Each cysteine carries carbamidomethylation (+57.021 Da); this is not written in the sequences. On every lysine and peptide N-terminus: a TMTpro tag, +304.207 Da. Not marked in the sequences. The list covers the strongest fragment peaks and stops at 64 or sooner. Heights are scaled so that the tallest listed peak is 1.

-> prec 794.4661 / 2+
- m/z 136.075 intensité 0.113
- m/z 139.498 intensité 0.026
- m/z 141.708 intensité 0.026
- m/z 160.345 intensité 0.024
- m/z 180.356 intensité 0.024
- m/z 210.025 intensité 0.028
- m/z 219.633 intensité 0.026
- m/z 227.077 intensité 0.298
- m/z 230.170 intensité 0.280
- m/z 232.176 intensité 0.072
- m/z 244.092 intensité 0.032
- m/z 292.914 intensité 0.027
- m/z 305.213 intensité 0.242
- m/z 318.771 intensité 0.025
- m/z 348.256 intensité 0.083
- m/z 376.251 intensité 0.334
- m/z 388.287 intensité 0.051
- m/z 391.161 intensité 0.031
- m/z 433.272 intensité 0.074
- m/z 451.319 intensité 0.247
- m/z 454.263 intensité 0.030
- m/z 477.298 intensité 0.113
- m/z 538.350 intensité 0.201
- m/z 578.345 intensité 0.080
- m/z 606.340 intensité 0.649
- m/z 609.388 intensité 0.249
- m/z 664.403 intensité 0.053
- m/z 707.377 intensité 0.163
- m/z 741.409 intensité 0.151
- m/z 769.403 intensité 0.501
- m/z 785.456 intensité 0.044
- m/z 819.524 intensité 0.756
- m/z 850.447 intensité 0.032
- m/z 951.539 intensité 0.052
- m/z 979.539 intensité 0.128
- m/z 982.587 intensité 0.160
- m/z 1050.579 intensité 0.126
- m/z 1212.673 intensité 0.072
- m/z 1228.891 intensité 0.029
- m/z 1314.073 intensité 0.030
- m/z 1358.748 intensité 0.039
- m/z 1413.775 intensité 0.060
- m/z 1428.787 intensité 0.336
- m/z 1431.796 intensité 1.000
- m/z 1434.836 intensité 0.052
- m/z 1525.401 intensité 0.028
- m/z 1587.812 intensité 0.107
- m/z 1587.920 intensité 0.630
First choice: ATEYPLASK
Assignment confidence: 0.99
Lower-ranked matches: none
Calculated mass: 1586.9165 Da
Share of listed intensity explained: 62%
Bonds covered: 7 of 8
Observed mass: 1586.918 Da
Fragment assignments:
819.524: y(5)+
606.340: b(3)+
1587.920: precursor+
769.403: b(4)+
376.251: b(1)+
609.388: y(3)+
451.319: y(1)+
305.213: intact tag
538.350: y(2)+
982.587: y(6)+
741.409: a(4)+
979.539: b(6)+
1050.579: b(7)+
136.075: immonium Y
477.298: b(2)+
348.256: a(1)+
578.345: a(3)+
1212.673: y(8)+
951.539: a(6)+
785.456: precursor-H2O++

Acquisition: Proteins were digested with trypsin. Run on Orbitrap Exploris 480. The peak lists were processed by MaxQuant, which moves fragments of known charge to their 1+ m/z.